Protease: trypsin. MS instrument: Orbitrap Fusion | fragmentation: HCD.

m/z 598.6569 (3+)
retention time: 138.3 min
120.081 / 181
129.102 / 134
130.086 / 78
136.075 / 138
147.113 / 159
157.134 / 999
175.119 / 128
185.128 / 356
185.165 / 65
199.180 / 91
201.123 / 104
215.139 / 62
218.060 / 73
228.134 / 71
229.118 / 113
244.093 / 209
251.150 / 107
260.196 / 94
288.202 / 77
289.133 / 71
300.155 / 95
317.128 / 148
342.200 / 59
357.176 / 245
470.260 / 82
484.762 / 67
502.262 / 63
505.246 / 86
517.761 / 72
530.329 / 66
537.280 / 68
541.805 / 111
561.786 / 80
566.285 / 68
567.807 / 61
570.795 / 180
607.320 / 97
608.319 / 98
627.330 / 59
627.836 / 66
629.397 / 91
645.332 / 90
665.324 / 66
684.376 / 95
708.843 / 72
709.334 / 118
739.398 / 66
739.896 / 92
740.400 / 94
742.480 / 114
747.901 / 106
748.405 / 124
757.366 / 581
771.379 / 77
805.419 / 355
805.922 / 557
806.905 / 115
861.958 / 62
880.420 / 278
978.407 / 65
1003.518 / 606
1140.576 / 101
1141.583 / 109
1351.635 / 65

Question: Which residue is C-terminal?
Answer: The residue is lysine (K).

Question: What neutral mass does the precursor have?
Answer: Multiplying (m/z − 1.00728) by 3 gives a neutral mass of 1792.949 Da.

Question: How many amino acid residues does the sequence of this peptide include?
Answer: The peptide has 16 residues.

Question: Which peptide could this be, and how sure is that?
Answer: ALDQLLHPNFDQAALK
ID confidence: 99%

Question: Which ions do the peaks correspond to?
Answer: 147.11 y(1)+, 260.20 y(2)+, 530.33 y(5)+, 1003.52 y(9)+, 502.26 y(9)++, 1140.58 y(10)+, 570.80 y(10)++, 627.33 y(11)++, 747.90 y(13)++, 805.42 y(14)++, 537.28 y(14)+++, 861.96 y(15)++, 185.13 b(2)+, 300.16 b(3)+, 129.10 y(1)-H2O+, 130.09 y(1)-NH3+, 561.79 y(10)-H2O++, 739.40 y(13)-NH3++, 157.13 a(2)+, 357.18 internal-LDQ, 470.26 internal-LDQL, 120.08 Imm-F, 627.84 y(11)++ 13C, 739.90 y(13)-NH3++ 13C, 740.40 y(13)-NH3++ 13C2, 748.41 y(13)++ 13C, 805.92 y(14)++ 13C, 1141.58 y(10)+ 13C